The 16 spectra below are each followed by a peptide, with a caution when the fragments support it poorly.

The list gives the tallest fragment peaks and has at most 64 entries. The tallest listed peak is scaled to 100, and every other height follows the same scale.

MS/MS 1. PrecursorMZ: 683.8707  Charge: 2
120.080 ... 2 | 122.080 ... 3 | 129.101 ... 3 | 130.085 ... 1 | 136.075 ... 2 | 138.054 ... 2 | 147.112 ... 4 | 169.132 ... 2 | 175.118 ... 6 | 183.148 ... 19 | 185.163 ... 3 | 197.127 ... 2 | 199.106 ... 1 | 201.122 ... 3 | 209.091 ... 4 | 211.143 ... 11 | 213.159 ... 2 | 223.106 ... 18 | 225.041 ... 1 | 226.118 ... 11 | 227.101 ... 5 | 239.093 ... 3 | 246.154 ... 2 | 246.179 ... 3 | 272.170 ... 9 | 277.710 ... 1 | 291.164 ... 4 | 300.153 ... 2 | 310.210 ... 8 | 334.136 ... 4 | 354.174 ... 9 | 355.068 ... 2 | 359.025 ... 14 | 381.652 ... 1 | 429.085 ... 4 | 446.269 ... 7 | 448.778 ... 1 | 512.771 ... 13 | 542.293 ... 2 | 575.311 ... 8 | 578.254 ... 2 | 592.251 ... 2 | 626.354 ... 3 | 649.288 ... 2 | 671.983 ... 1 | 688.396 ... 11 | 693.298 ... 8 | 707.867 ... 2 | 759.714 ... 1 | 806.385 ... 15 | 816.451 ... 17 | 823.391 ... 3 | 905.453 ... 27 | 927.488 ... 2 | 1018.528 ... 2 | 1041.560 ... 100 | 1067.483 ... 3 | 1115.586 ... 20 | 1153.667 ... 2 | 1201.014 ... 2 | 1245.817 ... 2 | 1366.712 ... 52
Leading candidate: EPVPQQLESIAR [secure]
Elemental formula: C59H99N17O20
Interpreted peaks: y(1) at 175.118 | a(2) at 199.106 | b(2)-H2O at 209.091 | b(2) at 227.101 | y(2) at 246.154 | int PQQ at 354.174 | y(4) at 446.269 | y(9)-NH3++ at 512.771 | y(5) at 575.311 | y(6) at 688.396 | y(7) at 816.451 | y(8)-NH3 at 927.488 | y(9) at 1041.560

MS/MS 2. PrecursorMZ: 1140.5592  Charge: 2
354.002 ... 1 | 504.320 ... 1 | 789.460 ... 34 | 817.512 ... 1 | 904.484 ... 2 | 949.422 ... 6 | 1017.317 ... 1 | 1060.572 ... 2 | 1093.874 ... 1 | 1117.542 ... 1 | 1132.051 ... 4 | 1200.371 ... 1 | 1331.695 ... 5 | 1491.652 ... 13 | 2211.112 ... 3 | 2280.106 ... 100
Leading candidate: KSQSQSTSDAEAGVDPVGFLTR [uncertain]
Interpreted peaks: y(7) at 789.460 | y(8) at 904.484 | b(9) at 949.422 | y(10) at 1060.572 | p-NH3++ at 1132.051 | y(13) at 1331.695 | b(15) at 1491.652 | p at 2280.106

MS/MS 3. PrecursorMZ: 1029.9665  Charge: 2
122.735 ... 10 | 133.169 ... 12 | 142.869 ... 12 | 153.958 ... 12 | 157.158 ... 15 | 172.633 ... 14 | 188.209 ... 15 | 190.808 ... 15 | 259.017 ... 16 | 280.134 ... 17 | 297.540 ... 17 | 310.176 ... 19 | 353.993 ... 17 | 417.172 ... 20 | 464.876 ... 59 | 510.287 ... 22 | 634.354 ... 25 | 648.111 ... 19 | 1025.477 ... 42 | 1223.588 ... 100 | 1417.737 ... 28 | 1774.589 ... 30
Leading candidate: DFTAQTGDPTGTGAGGDSIYK [uncertain]
Interpreted peaks: y(2) at 310.176 | b(4)-H2O at 417.172 | y(4) at 510.287 | y(11) at 1025.477 | y(13) at 1223.588

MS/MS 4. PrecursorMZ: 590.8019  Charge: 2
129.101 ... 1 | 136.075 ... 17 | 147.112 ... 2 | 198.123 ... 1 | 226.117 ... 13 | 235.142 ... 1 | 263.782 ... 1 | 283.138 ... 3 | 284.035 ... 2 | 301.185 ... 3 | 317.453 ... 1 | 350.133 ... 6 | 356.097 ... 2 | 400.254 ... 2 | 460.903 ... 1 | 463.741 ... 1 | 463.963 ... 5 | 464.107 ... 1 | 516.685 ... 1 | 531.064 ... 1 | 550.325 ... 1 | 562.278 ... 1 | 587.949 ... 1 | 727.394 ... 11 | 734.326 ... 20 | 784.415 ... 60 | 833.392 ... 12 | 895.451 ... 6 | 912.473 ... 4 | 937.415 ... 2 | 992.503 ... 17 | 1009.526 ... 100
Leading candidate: GNPQGPTEVGPK [secure]
Elemental formula: C50H81N15O18
Interpreted peaks: y(1)-H2O at 129.101 | y(1) at 147.112 | int PQ-CO at 198.123 | int PQ at 226.117 | int PQG at 283.138 | y(3) at 301.185 | y(4) at 400.254 | y(7) at 727.394 | y(8) at 784.415 | y(9)-NH3 at 895.451 | y(9) at 912.473 | y(10)-NH3 at 992.503 | y(10) at 1009.526

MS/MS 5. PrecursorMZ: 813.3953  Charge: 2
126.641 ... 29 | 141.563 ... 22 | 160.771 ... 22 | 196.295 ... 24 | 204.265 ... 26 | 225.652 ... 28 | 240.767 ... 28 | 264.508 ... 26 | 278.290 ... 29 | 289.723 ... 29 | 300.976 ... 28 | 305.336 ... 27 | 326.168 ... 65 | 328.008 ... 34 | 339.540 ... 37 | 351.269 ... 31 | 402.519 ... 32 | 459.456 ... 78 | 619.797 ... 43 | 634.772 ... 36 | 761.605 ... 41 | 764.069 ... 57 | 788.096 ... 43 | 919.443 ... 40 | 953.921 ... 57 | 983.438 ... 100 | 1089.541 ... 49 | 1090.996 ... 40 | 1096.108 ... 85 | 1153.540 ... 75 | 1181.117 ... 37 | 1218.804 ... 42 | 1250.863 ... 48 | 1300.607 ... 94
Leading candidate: DPIFGLTM(+15.99)GASSQASK [uncertain]
Interpreted peaks: b(3) at 326.168 | y(10)-CH4SO at 919.443 | y(10) at 983.438 | y(12) at 1153.540 | y(13) at 1300.607

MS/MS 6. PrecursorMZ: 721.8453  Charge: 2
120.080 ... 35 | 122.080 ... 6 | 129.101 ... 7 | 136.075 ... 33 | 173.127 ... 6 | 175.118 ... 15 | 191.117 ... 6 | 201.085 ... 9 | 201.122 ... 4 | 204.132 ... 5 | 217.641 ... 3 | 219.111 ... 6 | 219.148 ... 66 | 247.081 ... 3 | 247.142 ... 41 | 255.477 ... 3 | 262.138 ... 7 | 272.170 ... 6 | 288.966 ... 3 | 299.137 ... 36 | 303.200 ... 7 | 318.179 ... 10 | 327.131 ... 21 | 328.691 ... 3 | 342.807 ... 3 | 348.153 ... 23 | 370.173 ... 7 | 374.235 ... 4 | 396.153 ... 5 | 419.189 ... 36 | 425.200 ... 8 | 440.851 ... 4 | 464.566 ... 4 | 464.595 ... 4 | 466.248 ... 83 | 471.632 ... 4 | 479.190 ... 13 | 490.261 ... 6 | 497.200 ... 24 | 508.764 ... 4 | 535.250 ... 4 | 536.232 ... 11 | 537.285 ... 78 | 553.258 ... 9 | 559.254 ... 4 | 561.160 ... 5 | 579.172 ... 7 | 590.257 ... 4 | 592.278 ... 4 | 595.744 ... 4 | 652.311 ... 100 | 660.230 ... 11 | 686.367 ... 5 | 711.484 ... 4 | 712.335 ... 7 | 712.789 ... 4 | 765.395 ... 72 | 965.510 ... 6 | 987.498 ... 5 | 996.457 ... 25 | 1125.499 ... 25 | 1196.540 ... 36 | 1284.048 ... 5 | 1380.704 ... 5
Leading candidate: VFAETNEVQYDK [secure]
Elemental formula: C64H95N15O23
Interpreted peaks: Imm-F at 120.080 | y(1)-H2O at 129.101 | Imm-Y at 136.075 | a(2) at 219.148 | b(2) at 247.142 | y(2) at 262.138 | b(3) at 318.179 | int FAE at 348.153 | y(3) at 425.200 | y(4)-H2O at 535.250 | y(4)-NH3 at 536.232 | y(4) at 553.258 | y(10)-NH3++ at 590.257 | y(8) at 996.457 | y(9) at 1125.499 | y(10) at 1196.540

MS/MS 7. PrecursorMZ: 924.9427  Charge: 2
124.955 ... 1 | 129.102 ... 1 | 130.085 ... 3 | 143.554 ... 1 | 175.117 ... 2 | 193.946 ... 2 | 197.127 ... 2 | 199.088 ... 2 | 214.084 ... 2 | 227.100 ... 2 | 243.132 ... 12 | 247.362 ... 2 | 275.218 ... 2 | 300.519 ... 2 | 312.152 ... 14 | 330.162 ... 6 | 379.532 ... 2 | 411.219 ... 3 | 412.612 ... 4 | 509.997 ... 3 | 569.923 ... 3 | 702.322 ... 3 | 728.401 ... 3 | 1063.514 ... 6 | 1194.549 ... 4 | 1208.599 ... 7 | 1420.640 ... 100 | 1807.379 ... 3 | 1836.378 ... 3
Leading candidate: LESVPEMGYDALASNPR [probable]
Elemental formula: C79H125N21O28S
Interpreted peaks: y(1) at 175.117 | int VP at 197.127 | int PE at 227.100 | b(2) at 243.132 | b(3)-H2O at 312.152 | b(3) at 330.162 | b(4)-H2O at 411.219 | y(7) at 728.401 | y(10) at 1063.514 | y(11) at 1194.549 | y(13) at 1420.640

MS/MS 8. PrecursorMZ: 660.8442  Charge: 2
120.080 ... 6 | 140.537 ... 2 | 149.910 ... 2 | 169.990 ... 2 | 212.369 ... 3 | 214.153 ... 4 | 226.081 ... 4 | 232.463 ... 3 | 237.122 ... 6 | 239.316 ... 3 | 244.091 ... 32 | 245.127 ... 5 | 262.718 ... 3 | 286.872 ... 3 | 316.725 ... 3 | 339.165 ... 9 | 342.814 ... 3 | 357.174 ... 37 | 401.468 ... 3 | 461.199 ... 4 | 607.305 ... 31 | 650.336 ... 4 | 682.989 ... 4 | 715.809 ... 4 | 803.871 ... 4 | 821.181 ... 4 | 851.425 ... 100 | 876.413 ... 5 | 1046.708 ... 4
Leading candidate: ENLIPFPSEFK [probable]
Elemental formula: C63H93N13O18
Interpreted peaks: Imm-F at 120.080 | b(2)-H2O at 226.081 | b(2) at 244.091 | int PF at 245.127 | b(3)-H2O at 339.165 | b(3) at 357.174 | y(5) at 607.305 | y(7) at 851.425

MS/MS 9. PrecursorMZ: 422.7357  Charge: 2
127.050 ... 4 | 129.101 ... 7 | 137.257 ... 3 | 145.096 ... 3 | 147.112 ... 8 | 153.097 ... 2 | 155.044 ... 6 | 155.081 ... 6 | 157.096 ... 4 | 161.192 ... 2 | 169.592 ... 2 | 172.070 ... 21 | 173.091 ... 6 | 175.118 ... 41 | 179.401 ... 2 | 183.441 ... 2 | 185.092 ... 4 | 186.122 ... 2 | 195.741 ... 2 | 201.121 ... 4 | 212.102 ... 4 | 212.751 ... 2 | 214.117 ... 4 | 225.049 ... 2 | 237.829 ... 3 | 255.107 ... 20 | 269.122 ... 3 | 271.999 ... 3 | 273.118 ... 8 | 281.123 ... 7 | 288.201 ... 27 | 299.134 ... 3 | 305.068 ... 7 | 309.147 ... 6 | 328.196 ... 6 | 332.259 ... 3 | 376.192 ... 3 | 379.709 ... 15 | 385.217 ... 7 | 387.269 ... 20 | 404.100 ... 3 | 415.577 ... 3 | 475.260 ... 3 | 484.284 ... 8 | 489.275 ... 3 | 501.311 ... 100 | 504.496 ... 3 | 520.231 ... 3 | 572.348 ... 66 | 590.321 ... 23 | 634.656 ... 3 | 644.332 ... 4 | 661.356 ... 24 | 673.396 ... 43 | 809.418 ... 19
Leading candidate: GNTANVIR [secure]
Elemental formula: C34H61N13O12
Interpreted peaks: int TA-CO at 145.096 | b(2)-NH3 at 155.044 | int TA-H2O at 155.081 | b(2) at 172.070 | int TA at 173.091 | y(1) at 175.118 | int NV-CO at 186.122 | int NV at 214.117 | b(3)-H2O at 255.107 | b(3) at 273.118 | y(2) at 288.201 | y(6)-H2O++ at 328.196 | y(7)-H2O++ at 385.217 | y(3) at 387.269 | y(4)-NH3 at 484.284 | y(4) at 501.311 | y(5) at 572.348 | y(6) at 673.396

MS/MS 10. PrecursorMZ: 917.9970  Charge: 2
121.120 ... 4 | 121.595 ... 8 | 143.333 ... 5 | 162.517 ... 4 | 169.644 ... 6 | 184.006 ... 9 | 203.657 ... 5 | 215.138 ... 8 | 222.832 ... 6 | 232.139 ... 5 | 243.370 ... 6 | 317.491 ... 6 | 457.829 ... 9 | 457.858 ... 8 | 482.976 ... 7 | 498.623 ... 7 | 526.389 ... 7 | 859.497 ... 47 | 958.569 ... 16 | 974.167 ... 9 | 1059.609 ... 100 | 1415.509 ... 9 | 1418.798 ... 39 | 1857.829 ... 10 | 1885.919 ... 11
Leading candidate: ITSDPYVTVSISGAVIGR [probable]
Elemental formula: C81H135N21O27
Interpreted peaks: b(2) at 215.138 | y(2) at 232.139 | y(9) at 859.497 | y(10) at 958.569 | y(11) at 1059.609 | y(14) at 1418.798

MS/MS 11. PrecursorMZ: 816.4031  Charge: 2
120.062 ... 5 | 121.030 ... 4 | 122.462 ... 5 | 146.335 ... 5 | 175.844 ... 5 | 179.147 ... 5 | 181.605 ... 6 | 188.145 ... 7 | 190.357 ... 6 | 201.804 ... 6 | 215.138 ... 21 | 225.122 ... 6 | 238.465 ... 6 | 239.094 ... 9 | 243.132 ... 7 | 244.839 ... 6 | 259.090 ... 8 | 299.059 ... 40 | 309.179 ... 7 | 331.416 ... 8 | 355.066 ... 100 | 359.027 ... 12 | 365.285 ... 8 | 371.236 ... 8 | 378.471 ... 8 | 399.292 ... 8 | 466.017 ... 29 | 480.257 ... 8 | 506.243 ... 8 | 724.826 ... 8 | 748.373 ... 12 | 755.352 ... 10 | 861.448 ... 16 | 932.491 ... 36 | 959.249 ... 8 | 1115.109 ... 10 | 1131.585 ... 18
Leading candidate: ELEEAQALLEETEK [probable]
Elemental formula: C69H114N16O29
Interpreted peaks: a(2) at 215.138 | b(2)-H2O at 225.122 | b(2) at 243.132 | y(4) at 506.243 | y(6) at 748.373 | y(7) at 861.448 | y(8) at 932.491 | y(10) at 1131.585

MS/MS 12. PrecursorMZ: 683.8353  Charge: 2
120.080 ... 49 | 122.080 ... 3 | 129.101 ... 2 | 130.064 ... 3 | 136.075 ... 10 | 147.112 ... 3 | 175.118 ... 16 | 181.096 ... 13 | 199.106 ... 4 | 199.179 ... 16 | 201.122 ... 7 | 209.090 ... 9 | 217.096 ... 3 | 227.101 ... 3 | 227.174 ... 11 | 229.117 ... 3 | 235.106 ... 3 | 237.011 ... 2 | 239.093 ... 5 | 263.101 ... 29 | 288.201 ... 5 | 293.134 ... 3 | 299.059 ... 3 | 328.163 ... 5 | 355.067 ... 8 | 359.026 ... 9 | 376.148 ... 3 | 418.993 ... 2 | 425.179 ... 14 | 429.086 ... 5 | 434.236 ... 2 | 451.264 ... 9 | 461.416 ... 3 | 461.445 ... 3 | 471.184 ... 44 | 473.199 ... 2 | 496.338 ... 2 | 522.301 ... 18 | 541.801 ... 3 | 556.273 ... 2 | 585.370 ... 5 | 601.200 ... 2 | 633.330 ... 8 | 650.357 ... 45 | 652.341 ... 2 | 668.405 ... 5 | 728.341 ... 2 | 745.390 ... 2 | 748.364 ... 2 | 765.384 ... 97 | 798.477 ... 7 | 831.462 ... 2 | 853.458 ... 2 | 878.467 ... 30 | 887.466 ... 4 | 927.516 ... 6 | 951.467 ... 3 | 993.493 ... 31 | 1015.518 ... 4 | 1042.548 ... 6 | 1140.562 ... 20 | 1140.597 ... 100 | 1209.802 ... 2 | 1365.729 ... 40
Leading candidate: EPFDIDQAYLR [secure]
Elemental formula: C62H91N15O20
Interpreted peaks: Imm-F at 120.080 | Imm-Y at 136.075 | y(1) at 175.118 | a(2) at 199.106 | int DI-CO at 201.122 | b(2)-H2O at 209.090 | b(2) at 227.101 | int DI at 229.117 | int AY at 235.106 | int FD at 263.101 | y(2) at 288.201 | y(3)-NH3 at 434.236 | y(3) at 451.264 | b(4)-H2O at 471.184 | y(4) at 522.301 | y(5)-NH3 at 633.330 | y(5) at 650.357 | y(6)-NH3 at 748.364 | y(6) at 765.384 | y(7) at 878.467 | y(8) at 993.493 | y(9) at 1140.562

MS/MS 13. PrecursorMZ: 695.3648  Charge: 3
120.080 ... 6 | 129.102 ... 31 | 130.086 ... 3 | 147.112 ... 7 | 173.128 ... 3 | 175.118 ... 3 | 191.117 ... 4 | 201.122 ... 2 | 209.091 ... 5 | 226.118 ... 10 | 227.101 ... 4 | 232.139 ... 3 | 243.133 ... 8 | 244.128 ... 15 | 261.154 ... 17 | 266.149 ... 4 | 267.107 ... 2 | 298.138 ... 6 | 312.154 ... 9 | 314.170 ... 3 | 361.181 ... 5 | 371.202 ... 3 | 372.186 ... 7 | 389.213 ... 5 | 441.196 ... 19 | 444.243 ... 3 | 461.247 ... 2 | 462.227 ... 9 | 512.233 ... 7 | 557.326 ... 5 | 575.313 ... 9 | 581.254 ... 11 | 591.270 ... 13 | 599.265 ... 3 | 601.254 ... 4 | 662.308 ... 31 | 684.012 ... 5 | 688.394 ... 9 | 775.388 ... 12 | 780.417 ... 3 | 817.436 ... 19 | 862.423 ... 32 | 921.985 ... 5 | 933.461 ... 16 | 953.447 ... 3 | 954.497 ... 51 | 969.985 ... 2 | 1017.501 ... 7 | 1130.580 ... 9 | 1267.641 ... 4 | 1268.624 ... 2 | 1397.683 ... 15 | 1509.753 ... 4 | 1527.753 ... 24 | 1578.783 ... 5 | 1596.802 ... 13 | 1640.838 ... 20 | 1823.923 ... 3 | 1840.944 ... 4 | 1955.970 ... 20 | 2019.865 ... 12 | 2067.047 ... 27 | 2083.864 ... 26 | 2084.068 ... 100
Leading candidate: KDSIISNQMIHELSVQNK [secure]
Elemental formula: C88H150N26O30S
Interpreted peaks: y(1)-H2O at 129.102 | y(1)-NH3 at 130.086 | y(1) at 147.112 | b(2)-H2O at 226.118 | b(2)-NH3 at 227.101 | b(2) at 244.128 | y(2) at 261.154 | b(6)-NH3++ at 314.170 | y(3)-H2O at 371.202 | y(3)-NH3 at 372.186 | y(3) at 389.213 | b(4) at 444.243 | b(5) at 557.326 | y(5) at 575.313 | y(6) at 688.394 | y(7) at 817.436 | y(8) at 954.497 | y(17)-NH3++ at 969.985 | b(9) at 1017.501 | b(10) at 1130.580 | b(11) at 1267.641 | b(13) at 1509.753 | y(13) at 1527.753 | b(14)-H2O at 1578.783 | b(14) at 1596.802 | y(14) at 1640.838 | b(16) at 1823.923 | y(16) at 1840.944 | y(17) at 1955.970 | p at 2084.068

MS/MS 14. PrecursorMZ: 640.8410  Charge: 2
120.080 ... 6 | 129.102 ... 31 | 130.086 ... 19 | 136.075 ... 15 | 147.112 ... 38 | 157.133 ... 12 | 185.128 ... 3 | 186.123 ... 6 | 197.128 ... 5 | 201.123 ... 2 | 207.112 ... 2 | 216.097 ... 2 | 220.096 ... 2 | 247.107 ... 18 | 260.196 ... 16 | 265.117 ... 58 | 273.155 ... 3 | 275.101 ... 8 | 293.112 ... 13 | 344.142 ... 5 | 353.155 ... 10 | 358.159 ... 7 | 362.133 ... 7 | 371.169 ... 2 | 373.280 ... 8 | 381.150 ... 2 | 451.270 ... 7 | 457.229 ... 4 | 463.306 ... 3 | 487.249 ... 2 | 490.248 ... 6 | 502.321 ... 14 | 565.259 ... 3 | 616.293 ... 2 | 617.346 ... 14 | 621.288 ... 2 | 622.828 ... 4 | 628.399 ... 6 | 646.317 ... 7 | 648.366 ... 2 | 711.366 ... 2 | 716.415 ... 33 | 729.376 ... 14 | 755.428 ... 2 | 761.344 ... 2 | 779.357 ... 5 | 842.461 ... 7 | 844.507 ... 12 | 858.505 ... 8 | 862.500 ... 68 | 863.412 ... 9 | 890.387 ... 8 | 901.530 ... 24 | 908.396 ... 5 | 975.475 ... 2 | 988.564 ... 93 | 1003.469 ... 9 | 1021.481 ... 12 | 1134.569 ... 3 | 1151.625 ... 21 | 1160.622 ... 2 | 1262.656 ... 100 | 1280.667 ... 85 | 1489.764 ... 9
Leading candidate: EYSGKVDELIK [secure]
Elemental formula: C57H93N13O20
Interpreted peaks: y(1)-H2O at 129.102 | y(1)-NH3 at 130.086 | Imm-Y at 136.075 | y(1) at 147.112 | int GK at 186.123 | y(2) at 260.196 | a(2) at 265.117 | int SGK at 273.155 | b(2)-H2O at 275.101 | b(2) at 293.112 | int VDE at 344.142 | int DEL at 358.159 | b(3)-H2O at 362.133 | y(3) at 373.280 | y(8)++ at 451.270 | int VDEL at 457.229 | y(4) at 502.321 | b(5) at 565.259 | y(5) at 617.346 | b(6)-H2O at 646.317 | y(6) at 716.415 | b(7)-H2O at 761.344 | b(7) at 779.357 | y(7) at 844.507 | b(8)-H2O at 890.387 | y(8) at 901.530 | b(8) at 908.396 | y(9) at 988.564 | b(9)-H2O at 1003.469 | b(9) at 1021.481 | b(10) at 1134.569 | y(10) at 1151.625 | p at 1280.667

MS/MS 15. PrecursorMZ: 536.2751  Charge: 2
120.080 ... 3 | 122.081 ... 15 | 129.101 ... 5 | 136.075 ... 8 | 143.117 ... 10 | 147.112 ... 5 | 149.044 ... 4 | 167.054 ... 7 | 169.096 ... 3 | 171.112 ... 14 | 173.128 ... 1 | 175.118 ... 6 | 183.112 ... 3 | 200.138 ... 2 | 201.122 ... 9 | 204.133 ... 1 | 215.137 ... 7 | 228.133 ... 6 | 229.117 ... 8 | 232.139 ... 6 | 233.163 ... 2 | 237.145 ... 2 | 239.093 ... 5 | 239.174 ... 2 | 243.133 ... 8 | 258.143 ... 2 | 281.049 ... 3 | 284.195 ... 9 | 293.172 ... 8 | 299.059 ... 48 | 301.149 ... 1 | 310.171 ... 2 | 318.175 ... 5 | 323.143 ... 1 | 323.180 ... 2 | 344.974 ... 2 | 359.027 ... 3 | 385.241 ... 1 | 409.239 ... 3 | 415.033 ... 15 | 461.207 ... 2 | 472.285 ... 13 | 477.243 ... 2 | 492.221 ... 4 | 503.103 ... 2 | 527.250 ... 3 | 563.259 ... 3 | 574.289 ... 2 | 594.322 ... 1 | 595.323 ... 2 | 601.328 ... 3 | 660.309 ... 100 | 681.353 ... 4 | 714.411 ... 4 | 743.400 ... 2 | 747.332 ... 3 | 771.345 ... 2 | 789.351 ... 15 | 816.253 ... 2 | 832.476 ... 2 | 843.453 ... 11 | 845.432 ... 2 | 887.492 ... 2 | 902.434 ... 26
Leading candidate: LNYSYLNGK [probable]
Elemental formula: C49H74N12O15
Interpreted peaks: y(1)-H2O at 129.101 | Imm-Y at 136.075 | y(1) at 147.112 | a(2) at 200.138 | y(2) at 204.133 | b(2) at 228.133 | y(3)-NH3 at 301.149 | y(3) at 318.175 | y(5) at 594.322 | y(6) at 681.353

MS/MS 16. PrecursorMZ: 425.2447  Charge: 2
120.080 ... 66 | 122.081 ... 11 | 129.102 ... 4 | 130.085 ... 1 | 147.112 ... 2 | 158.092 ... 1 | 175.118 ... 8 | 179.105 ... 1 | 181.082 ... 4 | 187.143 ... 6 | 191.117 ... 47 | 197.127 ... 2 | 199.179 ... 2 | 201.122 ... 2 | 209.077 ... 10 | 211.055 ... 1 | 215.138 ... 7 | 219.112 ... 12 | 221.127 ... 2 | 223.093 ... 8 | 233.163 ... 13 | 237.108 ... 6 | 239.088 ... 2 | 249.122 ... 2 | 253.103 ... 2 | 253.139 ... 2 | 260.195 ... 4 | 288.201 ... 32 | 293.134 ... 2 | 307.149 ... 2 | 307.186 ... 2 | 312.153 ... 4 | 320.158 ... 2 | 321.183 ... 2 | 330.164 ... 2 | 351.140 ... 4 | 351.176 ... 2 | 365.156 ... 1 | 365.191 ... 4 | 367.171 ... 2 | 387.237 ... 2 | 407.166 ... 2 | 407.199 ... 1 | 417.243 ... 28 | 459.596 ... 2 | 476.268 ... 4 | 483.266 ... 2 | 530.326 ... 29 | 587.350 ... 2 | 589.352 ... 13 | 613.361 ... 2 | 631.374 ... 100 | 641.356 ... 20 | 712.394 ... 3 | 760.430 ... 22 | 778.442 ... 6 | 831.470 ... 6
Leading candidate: AFTLELR [secure]
Elemental formula: C39H64N10O11
Interpreted peaks: Imm-F at 120.080 | y(1)-NH3 at 158.092 | y(1) at 175.118 | int TL-CO at 187.143 | a(2) at 191.117 | int TL-H2O at 197.127 | int TL at 215.138 | b(2) at 219.112 | int FT-CO at 221.127 | int FT at 249.122 | y(2) at 288.201 | y(5)-H2O++ at 307.186 | b(3) at 320.158 | y(3) at 417.243 | y(4) at 530.326 | y(5)-H2O at 613.361 | y(5) at 631.374 | y(6)-H2O at 760.430 | y(6) at 778.442

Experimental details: Sample origin: Arabidopsis thaliana. Co-immunoprecipitation with anti-YFP beads coupled to shotgun proteomics was used to identify proteins bound to the plastid protein MKIP1 in Arabidopsis lines expressing MKIP1-YFP, with untransformed wild-type (Col-0) plants as controls. Three independent experiments with multiple replicate plants were analysed separately. The proteins underwent trypsin digestion. The spectra were recorded on Q Exactive. Fragment m/z values are singly charged equivalents where a charge could be assigned, and as recorded otherwise.